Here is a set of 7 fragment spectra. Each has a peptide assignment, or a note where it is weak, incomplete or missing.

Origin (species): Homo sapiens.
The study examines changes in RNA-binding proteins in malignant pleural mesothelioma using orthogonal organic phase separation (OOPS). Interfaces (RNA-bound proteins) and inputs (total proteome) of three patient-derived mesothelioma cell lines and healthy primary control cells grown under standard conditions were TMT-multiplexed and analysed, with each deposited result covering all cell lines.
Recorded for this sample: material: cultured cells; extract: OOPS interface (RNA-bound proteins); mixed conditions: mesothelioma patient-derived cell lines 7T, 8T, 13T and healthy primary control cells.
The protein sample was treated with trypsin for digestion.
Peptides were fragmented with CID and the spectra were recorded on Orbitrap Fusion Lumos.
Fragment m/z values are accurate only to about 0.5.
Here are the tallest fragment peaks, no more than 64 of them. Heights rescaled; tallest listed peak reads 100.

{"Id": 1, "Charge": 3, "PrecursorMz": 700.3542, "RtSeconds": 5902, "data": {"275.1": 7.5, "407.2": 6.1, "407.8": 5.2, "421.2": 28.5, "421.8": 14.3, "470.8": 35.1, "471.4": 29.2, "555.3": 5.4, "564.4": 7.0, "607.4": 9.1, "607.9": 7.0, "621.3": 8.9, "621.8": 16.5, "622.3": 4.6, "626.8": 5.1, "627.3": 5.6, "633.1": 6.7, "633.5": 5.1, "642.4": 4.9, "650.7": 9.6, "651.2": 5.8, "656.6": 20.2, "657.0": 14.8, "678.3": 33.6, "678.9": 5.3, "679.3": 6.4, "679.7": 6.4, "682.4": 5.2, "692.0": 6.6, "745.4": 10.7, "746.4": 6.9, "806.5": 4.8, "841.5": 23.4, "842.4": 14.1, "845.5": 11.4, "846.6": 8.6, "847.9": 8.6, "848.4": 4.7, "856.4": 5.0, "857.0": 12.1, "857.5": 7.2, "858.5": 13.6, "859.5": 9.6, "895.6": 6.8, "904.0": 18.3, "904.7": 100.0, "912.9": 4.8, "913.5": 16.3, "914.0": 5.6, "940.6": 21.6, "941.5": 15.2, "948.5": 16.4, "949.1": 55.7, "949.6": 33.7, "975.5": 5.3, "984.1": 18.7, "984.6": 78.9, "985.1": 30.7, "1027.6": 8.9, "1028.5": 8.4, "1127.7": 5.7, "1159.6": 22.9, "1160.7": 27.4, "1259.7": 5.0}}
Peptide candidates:
- (+304.21)-VC(+57.02)NYVN(+0.98)WIQQTIAAN	possible
- (+304.21)-VC(+57.02)N(+0.98)YVNWIQQTIAAN	unlikely
- (+304.21)-VC(+57.02)NYVNWIQQ(+0.98)TIAAN	unlikely
- (+304.21)-VC(+57.02)NYVNWIQ(+0.98)QTIAAN	unlikely
Fragment annotation (top candidate): 275.1 [y3+], 745.4 [y7+], 858.5 [y8+], 1159.6 [y10+], 564.4 [b2+], 841.5 [b4+], 940.6 [b5+], 470.8 [b5++], 621.3 [b7++], 856.4 [b11++], 912.9 [b12++], 948.5 [b13++], 984.1 [b14++], 904.0 [b12-H2O++], 678.3 [b3+ or b8++], 1027.6 [a6+ or y9-NH3+], 842.4 [b4+ 13C], 859.5 [y8+ 13C], 941.5 [b5+ 13C]

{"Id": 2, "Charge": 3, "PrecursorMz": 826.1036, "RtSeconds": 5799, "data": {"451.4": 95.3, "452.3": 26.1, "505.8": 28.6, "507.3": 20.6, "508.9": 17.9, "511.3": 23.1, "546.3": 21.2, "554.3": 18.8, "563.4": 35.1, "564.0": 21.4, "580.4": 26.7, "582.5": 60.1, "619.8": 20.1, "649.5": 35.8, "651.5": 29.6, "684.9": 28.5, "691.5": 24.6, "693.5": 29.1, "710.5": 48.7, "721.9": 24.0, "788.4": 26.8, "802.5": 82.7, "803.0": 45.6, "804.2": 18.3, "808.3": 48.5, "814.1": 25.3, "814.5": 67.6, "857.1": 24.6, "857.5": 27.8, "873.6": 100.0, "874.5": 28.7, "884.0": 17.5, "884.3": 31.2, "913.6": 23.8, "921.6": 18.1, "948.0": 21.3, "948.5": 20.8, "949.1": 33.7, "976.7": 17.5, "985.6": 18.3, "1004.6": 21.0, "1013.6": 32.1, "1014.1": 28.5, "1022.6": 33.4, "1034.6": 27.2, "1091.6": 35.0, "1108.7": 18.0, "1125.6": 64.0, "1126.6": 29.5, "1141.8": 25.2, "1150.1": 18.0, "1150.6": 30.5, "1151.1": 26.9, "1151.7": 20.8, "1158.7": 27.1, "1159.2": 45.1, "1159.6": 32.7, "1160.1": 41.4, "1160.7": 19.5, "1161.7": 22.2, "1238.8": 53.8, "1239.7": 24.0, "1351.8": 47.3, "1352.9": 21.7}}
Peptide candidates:
- (+304.21)-SDALETLGFLN(+0.98)HYQMK(+304.21)	confident
Fragment annotation: 451.4 [y1+], 582.5 [y2+], 710.5 [y3+], 873.6 [y4+], 505.8 [y5++], 1125.6 [y6+], 563.4 [y6++], 721.9 [y9++], 985.6 [y14++], 507.3 [b2+], 691.5 [b4+], 921.6 [b6+], 1034.6 [b7+], 1091.6 [b8+], 546.3 [b8++], 1351.8 [b10+], 884.3 [b13++], 948.0 [b14++], 1013.6 [b15++], 976.7 [y14-H2O++], 1004.6 [b15-H2O++], 619.8 [b9++ or y7++], 693.5 [y8++ or y3-NH3+], 802.5 [b12++ or b5-H2O+], 1238.8 [y7+ or b9+], 452.3 [y1+ 13C], 874.5 [y4+ 13C], 1126.6 [y6+ 13C], 1352.9 [b10+ 13C]

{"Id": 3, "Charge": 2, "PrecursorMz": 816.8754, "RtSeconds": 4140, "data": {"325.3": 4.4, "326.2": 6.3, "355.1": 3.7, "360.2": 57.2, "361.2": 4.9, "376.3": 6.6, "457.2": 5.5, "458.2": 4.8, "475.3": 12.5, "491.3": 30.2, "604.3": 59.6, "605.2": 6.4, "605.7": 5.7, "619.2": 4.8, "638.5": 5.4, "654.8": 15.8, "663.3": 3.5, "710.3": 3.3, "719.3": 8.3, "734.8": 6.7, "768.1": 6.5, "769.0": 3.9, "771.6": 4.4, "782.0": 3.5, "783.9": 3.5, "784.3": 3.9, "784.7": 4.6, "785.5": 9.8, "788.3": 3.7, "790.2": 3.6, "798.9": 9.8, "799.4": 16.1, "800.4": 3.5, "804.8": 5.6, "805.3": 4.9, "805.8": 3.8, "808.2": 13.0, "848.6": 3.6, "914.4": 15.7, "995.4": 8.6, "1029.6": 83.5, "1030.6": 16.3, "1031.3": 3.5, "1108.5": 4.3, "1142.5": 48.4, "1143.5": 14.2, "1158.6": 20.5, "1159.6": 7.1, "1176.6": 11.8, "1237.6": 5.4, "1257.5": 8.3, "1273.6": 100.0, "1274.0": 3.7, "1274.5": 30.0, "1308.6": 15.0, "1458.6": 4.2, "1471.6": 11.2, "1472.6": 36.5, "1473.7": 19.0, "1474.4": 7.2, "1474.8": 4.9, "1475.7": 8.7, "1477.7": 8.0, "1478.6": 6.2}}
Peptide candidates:
- (+304.21)-ADFFEDEN(+0.98)GQR	confident
Fragment annotation: 360.2 [y3+], 475.3 [y4+], 604.3 [y5+], 719.3 [y6+], 995.4 [y8+], 1142.5 [y9+], 1257.5 [y10+], 376.3 [b1+], 491.3 [b2+], 638.5 [b3+], 785.5 [b4+], 914.4 [b5+], 1029.6 [b6+], 1158.6 [b7+], 1273.6 [b8+], 1458.6 [b10+], 457.2 [y4-H2O+], 808.2 [prec-H2O++], 361.2 [y3+ 13C], 605.2 [y5+ 13C], 1030.6 [b6+ 13C], 1143.5 [y9+ 13C], 1159.6 [b7+ 13C]

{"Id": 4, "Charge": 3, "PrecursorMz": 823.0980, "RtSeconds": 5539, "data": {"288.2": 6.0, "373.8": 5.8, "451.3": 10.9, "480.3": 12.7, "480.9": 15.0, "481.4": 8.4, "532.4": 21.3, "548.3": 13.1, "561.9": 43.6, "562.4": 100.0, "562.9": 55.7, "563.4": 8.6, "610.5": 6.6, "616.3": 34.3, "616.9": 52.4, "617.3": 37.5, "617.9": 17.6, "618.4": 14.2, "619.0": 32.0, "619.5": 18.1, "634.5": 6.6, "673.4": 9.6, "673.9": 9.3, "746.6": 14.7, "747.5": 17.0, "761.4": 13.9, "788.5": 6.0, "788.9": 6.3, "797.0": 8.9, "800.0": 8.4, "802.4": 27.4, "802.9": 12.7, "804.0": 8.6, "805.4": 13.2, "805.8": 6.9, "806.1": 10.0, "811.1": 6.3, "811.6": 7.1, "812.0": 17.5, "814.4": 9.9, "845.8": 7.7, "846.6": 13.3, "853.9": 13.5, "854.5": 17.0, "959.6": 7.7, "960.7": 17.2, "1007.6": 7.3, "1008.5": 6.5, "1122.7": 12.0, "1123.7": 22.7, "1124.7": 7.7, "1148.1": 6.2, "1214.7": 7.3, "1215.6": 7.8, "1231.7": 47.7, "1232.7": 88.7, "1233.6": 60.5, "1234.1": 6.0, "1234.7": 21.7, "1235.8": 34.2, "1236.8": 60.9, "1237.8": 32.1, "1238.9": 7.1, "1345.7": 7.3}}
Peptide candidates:
- (+304.21)-TNLIVNYLPQN(+0.98)MTQDELR	likely
- (+304.21)-TN(+0.98)LIVNYLPQNMTQDELR	unlikely
Fragment annotation (top candidate): 288.2 [y2+], 532.4 [y4+], 761.4 [y6+], 1007.6 [y8+], 1232.7 [y10+], 616.9 [y10++], 1345.7 [y11+], 673.4 [y11++], 812.0 [y13++], 746.6 [b4+], 1122.7 [b7+], 561.9 [b7++], 1235.8 [b8+], 788.5 [b11++], 853.9 [b12++], 1214.7 [y10-H2O+], 1215.6 [y10-NH3+], 802.9 [y13-H2O++], 1233.6 [y10+ 13C]

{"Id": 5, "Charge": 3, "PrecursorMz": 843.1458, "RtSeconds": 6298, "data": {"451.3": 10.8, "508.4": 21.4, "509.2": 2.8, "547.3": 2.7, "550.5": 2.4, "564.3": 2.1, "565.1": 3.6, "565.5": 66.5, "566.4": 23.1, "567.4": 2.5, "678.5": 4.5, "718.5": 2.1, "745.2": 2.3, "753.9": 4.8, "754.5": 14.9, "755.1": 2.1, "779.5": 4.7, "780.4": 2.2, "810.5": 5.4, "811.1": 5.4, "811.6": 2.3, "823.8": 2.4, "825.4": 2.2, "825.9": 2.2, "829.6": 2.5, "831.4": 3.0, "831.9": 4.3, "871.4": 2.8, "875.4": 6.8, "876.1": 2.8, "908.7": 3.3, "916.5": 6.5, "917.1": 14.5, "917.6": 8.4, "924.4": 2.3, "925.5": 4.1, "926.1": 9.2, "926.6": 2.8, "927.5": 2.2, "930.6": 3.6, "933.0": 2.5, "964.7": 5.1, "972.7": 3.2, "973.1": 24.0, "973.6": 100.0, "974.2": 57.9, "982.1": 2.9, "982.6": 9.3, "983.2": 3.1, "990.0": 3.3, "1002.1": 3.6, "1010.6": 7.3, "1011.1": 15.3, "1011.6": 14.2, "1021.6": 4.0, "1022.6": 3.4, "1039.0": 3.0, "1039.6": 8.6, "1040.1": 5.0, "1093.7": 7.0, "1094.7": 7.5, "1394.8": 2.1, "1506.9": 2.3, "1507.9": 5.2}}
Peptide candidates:
- (+304.21)-VGLNELYN(+0.98)GQILETIGGK(+304.21)	probable
Fragment annotation: 451.3 [y1+], 508.4 [y2+], 565.5 [y3+], 678.5 [y4+], 779.5 [y5+], 908.7 [y6+], 1021.6 [y7+], 930.6 [b6+], 1093.7 [b7+], 1506.9 [b11+], 810.5 [b12++], 925.5 [b14++], 982.1 [b15++], 1010.6 [b16++], 973.1 [b15-H2O++], 566.4 [y3+ 13C], 780.4 [y5+ 13C]

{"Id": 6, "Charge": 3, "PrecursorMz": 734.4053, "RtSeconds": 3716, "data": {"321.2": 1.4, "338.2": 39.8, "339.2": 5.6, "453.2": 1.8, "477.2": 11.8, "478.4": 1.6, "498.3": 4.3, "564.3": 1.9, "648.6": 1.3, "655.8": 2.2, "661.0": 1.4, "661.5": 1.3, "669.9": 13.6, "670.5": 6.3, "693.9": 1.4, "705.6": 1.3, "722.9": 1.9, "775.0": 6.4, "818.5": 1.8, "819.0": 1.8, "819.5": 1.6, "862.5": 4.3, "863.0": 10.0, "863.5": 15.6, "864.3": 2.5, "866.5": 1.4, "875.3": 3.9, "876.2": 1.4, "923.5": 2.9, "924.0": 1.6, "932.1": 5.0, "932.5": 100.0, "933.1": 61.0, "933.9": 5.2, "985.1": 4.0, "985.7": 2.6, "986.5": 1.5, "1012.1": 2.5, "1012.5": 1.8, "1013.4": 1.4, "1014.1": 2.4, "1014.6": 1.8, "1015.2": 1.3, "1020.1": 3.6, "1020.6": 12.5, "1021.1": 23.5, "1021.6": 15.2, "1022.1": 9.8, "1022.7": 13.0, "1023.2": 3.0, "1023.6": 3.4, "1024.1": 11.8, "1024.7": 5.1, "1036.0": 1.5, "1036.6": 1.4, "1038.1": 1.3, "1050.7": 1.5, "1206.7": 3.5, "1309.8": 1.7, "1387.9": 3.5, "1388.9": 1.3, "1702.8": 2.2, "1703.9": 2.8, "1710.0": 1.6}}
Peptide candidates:
- (+304.21)-GDSPASSK(+304.21)PISIN(+0.98)YR	confident
Fragment annotation: 338.2 [y2+], 863.5 [y7+], 863.0 [y13++], 477.2 [b2+], 669.9 [b8++], 775.0 [b10++], 875.3 [b12++], 932.5 [b13++], 1014.1 [b14++], 923.5 [b13-H2O++], 478.4 [b2+ 13C], 864.3 [y7+ 13C]

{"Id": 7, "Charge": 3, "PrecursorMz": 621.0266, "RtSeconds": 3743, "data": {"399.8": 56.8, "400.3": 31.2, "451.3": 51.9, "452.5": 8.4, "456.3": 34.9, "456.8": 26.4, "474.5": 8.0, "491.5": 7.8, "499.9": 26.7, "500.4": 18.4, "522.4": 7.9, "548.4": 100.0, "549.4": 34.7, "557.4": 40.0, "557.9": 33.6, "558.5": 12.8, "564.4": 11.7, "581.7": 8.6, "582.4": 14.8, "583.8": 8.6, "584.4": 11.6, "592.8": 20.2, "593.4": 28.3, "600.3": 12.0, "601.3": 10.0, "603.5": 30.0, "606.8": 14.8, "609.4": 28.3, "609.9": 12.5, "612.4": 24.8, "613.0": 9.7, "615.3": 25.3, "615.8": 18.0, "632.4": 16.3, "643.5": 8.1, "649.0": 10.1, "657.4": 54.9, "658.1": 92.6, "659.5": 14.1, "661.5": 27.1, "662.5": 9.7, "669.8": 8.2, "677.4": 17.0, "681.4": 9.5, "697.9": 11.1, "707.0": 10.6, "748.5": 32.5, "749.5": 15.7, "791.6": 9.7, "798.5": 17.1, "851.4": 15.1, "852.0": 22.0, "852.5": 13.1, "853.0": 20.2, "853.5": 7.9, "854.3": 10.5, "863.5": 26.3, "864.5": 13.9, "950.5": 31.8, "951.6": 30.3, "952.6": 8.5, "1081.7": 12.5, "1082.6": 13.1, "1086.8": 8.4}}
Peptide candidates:
- (+304.21)-GISVHISN(+0.98)AEPK(+304.21)	confident
Fragment annotation: 451.3 [y1+], 548.4 [y2+], 677.4 [y3+], 748.5 [y4+], 863.5 [y5+], 950.5 [y6+], 661.5 [b4+], 798.5 [b5+], 399.8 [b5++], 456.3 [b6++], 499.9 [b7++], 557.4 [b8++], 592.8 [b9++], 657.4 [b10++], 659.5 [y3-H2O+], 615.3 [prec-H2O+++], 452.5 [y1+ 13C], 549.4 [y2+ 13C], 662.5 [b4+ 13C], 749.5 [y4+ 13C], 864.5 [y5+ 13C]